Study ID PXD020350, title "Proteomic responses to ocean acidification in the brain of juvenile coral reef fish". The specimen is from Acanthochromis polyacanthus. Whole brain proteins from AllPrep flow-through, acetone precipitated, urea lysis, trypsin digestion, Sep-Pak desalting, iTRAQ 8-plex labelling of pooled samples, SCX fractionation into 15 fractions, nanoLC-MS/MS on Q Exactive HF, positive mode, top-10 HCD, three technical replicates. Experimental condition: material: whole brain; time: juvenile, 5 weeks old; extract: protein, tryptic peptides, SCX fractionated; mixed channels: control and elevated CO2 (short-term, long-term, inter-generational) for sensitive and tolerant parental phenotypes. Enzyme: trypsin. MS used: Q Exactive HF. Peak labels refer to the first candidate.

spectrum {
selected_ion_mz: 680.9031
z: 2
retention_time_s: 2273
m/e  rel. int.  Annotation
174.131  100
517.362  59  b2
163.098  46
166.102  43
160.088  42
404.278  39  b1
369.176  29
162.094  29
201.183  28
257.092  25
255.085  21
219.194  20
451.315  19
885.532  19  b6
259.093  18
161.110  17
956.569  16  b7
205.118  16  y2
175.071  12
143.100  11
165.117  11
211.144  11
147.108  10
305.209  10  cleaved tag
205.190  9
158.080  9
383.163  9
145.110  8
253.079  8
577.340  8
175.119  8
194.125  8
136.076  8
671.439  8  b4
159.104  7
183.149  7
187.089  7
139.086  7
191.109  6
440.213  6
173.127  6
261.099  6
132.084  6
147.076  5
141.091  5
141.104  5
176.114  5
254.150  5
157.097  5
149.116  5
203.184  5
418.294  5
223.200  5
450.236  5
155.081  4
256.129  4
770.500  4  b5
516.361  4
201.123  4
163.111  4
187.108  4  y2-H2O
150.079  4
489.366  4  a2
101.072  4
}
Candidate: (+304.21)-VLPGVDALSSV (near certain, 99%)
Molecular formula: C54[13C]7H105N14[15N]O19
Calculated monoisotopic mass: 1359.7916 Da
Bond coverage: 7 of 10
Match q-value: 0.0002
Order taken from the database: P3-G4, L8-S9, S10-V11